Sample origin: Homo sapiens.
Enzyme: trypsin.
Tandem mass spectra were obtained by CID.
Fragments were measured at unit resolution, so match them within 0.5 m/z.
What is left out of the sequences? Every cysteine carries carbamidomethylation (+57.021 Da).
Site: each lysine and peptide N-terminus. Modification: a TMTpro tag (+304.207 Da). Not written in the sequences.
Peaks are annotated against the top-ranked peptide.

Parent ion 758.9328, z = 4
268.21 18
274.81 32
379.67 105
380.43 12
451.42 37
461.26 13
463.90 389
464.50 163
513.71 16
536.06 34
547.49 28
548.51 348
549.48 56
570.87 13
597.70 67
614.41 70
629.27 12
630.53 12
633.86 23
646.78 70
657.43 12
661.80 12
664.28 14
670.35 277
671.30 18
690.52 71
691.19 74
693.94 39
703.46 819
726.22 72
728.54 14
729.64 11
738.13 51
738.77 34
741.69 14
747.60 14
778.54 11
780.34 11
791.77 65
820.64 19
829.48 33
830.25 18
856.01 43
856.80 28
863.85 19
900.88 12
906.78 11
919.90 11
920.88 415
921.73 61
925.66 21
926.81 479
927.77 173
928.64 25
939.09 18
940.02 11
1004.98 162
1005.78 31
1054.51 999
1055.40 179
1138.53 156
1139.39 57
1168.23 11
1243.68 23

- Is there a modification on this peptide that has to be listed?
  No reportable modification.

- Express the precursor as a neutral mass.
  It is 3031.702 Da, since (m/z − 1.00728) × 4 gives that value.

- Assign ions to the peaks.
  451.42 y1; 829.48 y5; 926.81 y6; 463.90 y6(2+); 597.70 y9(2+); 536.06 b7(2+); 690.52 b10(2+); 726.22 b11(2+); 791.77 b12(2+); 856.01 b13(2+); 920.88 b14(2+); 1004.98 b16(2+); 1054.51 b17(2+); 1138.53 b19(2+); 925.66 b6-NH3; 548.51 y2 or b2; 927.77 y6 13C

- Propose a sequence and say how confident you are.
  RSPEAPQPVIAMEEPAVPAPLPK [high]

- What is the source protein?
  Hematopoietic lineage cell-specific protein (HCLS1, P14317), residues 274 to 296.